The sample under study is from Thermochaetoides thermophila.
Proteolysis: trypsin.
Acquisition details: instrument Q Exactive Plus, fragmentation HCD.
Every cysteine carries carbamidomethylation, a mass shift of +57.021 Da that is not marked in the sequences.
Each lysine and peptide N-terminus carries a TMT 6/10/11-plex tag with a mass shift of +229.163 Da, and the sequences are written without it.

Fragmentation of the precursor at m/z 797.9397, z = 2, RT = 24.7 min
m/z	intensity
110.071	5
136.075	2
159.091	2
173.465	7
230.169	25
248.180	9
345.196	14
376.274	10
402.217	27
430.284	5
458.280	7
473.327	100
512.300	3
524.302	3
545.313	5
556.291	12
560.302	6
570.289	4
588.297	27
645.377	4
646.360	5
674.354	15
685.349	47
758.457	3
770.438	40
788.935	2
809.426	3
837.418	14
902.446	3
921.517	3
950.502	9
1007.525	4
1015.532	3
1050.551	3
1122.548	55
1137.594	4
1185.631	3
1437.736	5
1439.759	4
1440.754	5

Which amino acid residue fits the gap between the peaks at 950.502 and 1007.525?
Delta = 57.023; match: glycine (G) (residue mass 57.021).

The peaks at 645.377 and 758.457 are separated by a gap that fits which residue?
Taking the difference yields 113.080, in agreement with leucine or isoleucine (L/I), residue mass 113.084.

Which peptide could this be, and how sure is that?
DISEYLGDPK
Assignment confidence: very strong, 99%

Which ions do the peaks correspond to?
136.08 is Imm-Y, 230.17 is cleaved tag, 345.20 is b(1), 376.27 is y(1), 430.28 is a(2), 458.28 is b(2), 473.33 is y(2), 545.31 is b(3), 560.30 is y(8)-H2O++, 645.38 is y(4), 646.36 is a(4), 674.35 is b(4), 758.46 is y(5), 788.94 is prec-H2O++, 809.43 is a(5), 837.42 is b(5), 921.52 is y(6), 950.50 is b(6), 1007.53 is b(7), 1122.55 is b(8), 1137.59 is y(8)